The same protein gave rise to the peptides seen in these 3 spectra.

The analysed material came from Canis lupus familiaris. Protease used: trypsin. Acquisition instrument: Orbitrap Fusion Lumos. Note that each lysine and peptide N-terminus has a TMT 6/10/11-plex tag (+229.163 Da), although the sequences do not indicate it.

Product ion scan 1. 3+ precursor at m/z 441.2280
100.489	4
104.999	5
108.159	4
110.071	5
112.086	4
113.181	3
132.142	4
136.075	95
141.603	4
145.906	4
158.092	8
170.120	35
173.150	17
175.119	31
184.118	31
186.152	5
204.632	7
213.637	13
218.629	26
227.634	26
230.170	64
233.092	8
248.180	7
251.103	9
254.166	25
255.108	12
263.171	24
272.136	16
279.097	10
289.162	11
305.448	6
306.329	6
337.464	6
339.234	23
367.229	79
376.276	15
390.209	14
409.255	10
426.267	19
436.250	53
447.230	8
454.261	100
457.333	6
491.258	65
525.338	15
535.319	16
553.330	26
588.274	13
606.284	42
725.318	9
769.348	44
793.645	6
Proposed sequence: HSVYDTTNR, probability 0.99
Peak identities:
454.261  b2
136.075  immonium Y
367.229  b1
491.258  y4
230.170  cleaved tag
436.250  b2-H2O
769.348  y6
606.284  y5
184.118  b1^2+
175.119  y1
218.629  b2-H2O^2+
553.330  b3
227.634  b2^2+
339.234  a1
426.267  a2
535.319  b3-H2O
272.136  y2-NH3
525.338  a3
390.209  y3
588.274  y5-H2O
289.162  y2
279.097  int YD
251.103  int YD-CO
158.092  y1-NH3
110.071  immonium H
112.086  immonium R-NH3

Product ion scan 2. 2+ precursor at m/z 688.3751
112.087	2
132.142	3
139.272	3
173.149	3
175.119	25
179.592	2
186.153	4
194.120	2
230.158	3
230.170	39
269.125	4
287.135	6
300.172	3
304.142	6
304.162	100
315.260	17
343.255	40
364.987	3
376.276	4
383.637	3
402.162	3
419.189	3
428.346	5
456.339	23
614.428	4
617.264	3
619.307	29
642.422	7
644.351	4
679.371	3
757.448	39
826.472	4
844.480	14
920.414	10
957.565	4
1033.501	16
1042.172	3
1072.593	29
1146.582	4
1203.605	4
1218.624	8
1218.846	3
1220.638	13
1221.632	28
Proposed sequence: LIWDSLDER, probability 0.99
Peak identities:
304.162  y2
343.255  b1
230.170  cleaved tag
757.448  b4
1072.593  b7
619.307  y5
175.119  y1
456.339  b2
315.260  a1
1033.501  y8
844.480  b5
920.414  y7
642.422  b3
287.135  y2-NH3
428.346  a2
957.565  b6
614.428  a3
826.472  b5-H2O
419.189  y3
402.162  y3-NH3
300.172  int IW
679.371  precursor-H2O^2+
112.087  immonium R-NH3

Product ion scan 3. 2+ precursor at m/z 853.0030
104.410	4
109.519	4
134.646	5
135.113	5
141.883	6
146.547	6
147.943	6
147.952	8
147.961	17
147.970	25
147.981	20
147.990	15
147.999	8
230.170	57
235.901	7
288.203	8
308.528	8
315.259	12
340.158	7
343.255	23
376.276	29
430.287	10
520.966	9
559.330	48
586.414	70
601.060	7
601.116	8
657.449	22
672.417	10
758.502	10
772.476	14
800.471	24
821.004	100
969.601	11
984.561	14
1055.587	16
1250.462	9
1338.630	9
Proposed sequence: ISEIQM(+15.99)TAPLK, probability 0.99
Peak identities:
821.004  precursor-CH4SO^2+
586.414  y3
230.170  cleaved tag
559.330  b3
376.276  y1
800.471  b5
343.255  b1
657.449  y4
772.476  a5
984.561  b7-CH4SO
315.259  a1
969.601  y7-CH4SO
758.502  y5
430.287  b2
672.417  b4

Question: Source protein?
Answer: Dystonin (DST, A0A8C0N4J9).